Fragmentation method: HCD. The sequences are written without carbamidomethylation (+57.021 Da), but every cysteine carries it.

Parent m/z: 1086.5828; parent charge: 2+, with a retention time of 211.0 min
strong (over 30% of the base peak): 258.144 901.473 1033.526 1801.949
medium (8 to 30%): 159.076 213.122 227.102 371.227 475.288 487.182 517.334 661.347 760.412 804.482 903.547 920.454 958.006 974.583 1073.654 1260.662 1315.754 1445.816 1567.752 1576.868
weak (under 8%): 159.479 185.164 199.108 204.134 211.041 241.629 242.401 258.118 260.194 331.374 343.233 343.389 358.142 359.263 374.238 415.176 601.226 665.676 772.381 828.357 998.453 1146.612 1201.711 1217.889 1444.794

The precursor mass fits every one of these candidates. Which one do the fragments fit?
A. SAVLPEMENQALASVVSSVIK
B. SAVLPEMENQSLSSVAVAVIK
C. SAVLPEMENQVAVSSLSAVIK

C fits best.

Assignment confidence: confident
Peak assignments: b2 = 159.076, PE-CO internal = 199.108, PE internal = 227.102, b3 = 258.144, y2 = 260.194, a4 = 343.233, PEM internal = 358.142, y3 = 359.263, b4 = 371.227, PEME internal = 487.182, y5 = 517.334, PEMEN internal = 601.226, y8 = 804.482, y17^2 = 901.473, y9 = 903.547, y18^2 = 958.006, y10 = 974.583, y11 = 1073.654, y12 = 1201.711, y13 = 1315.754, y14 = 1444.794, y17 = 1801.949